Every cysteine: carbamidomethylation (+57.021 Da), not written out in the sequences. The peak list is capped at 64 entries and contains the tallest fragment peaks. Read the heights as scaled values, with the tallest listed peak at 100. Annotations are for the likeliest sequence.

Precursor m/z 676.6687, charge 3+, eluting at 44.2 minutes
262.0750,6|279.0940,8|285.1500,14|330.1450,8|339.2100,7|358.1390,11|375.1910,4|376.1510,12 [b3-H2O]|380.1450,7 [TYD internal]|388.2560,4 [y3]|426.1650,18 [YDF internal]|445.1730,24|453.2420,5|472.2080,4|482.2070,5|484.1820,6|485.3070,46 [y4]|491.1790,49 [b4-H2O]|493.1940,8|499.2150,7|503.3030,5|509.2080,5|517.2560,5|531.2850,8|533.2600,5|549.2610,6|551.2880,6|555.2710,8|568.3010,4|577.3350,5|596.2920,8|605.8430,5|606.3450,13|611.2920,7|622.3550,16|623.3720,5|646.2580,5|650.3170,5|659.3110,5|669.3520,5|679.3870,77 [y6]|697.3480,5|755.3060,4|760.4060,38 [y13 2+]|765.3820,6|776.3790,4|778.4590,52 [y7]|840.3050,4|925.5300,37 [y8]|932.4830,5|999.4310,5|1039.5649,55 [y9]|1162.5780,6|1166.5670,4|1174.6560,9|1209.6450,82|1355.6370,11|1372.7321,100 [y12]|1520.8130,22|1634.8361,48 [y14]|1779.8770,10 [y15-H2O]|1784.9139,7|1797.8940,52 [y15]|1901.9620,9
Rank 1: ETYDFYGINFVGHPQLK
Conf.: 99%
Other possibilities: nothing close
Modifications: none
Formula: C96H134N22O27
Precursor mass error: +2.7 ppm
Share of listed intensity explained: 58%
Cleavages seen: 10 of 16
Protein match: NADH-quinone oxidoreductase subunit C (nuoC, A0A1M5H5C4)
Residues: 118-134
Observed mass: 2026.984 Da

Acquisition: The sample was prepared from Flavobacterium johnsoniae. The protease used was trypsin. Spectrometer: timsTOF Pro.